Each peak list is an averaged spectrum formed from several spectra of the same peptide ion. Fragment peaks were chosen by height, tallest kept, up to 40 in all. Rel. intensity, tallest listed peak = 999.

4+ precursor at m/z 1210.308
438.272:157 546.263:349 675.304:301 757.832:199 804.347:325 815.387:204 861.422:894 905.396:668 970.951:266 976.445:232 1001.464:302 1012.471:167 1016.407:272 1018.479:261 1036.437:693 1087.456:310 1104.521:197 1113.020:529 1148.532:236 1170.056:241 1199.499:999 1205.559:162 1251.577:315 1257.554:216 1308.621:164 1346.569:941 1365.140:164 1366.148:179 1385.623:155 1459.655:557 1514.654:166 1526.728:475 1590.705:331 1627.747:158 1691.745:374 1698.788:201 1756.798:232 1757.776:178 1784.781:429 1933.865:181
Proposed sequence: MRNDINAWFGYDDSVPLLN[Deamidated]LYN[Deamidated]PVNTDFDFNAKDPANSGPYR
Reliability: leaning, 80%
Close rivals: MRNDINAWFGYDDSVPLLN[Deamidated]LYNPVN[Deamidated]TDFDFNAKDPANSGPYR, doubtful, 5%; another sequence or form, doubtful, 15%
Protein: Ferrichrome outer membrane transporter/phage receptor (fhuA, P06971) | Location: 416-457 | Protein's organism: Escherichia coli
Annotation (top candidate):
438.272 157 ?
546.263 349 ?
675.304 301 ?
757.832 199 ?
804.347 325 ?
815.387 204 b7+
861.422 894 y8+
905.396 668 ?
970.951 266 ?
976.445 232 y9+
1001.464 302 b8+
1012.471 167 ?
1016.407 272 ?
1018.479 261 ?
1036.437 693 ?
1087.456 310 ?
1104.521 197 ?
1113.020 529 y20++
1148.532 236 b9+
1170.056 241 ?
1199.499 999 ?
1205.559 162 b10+
1251.577 315 ?
1257.554 216 ?
1308.621 164 y23++
1346.569 941 ?
1365.140 164 ?
1366.148 179 y24++
1385.623 155 ?
1459.655 557 ?
1514.654 166 ?
1526.728 475 ?
1590.705 331 ?
1627.747 158 ?
1691.745 374 ?
1698.788 201 y15+
1756.798 232 a15+
1757.776 178 a15+ isotope
1784.781 429 b15+
1933.865 181 ?

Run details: Species of origin: Escherichia coli. Which fragmentation method? HCD.